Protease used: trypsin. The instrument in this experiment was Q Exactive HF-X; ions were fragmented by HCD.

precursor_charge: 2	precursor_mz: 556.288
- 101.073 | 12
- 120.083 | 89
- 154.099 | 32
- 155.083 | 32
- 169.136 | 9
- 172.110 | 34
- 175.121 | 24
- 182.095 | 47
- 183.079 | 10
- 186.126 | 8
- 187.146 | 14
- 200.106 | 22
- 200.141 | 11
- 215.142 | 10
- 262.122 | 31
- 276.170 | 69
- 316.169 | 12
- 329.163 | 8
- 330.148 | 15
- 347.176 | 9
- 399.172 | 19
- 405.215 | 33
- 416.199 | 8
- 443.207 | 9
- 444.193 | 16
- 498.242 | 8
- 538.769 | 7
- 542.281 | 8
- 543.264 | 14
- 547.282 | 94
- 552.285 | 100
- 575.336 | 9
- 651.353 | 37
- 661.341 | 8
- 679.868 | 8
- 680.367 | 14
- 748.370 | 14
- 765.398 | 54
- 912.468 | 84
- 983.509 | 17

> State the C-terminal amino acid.
Arginine, R.

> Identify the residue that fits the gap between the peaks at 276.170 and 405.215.
Difference 129.045, in line with glutamate (E) (residue mass 129.043).

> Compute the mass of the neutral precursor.
Take the m/z, subtract 1.00728, multiply what remains by 2, and you get 1110.561 Da.

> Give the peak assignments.
175.121 -> y1; 276.170 -> y2; 405.215 -> y3; 552.285 -> y4; 651.353 -> y5; 765.398 -> y6; 912.468 -> y7; 983.509 -> y8; 200.106 -> b2; 347.176 -> b3; 748.370 -> y6-NH3; 182.095 -> b2-H2O; 183.079 -> b2-NH3; 329.163 -> b3-H2O; 330.148 -> b3-NH3; 443.207 -> b4-H2O; 444.193 -> b4-NH3; 542.281 -> b5-H2O; 543.264 -> b5-NH3; 101.073 -> a1; 172.110 -> a2; 547.282 -> precursor-H2O 2+; 262.122 -> internal-FN; 120.083 -> imm F

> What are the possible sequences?
QAFNVFETR
Reliability: 99%

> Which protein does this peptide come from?
Oligopeptidase F (pepF, A0AB35FY78, Leuconostoc gelidum), residues 577 to 585.

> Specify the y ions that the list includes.
y1, y2, y3, y4, y5, y6, y7 and y8.

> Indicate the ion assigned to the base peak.
The peak at m/z 552.285 is assigned to y4, which represents the last 4 residues (FETR), charge 1+.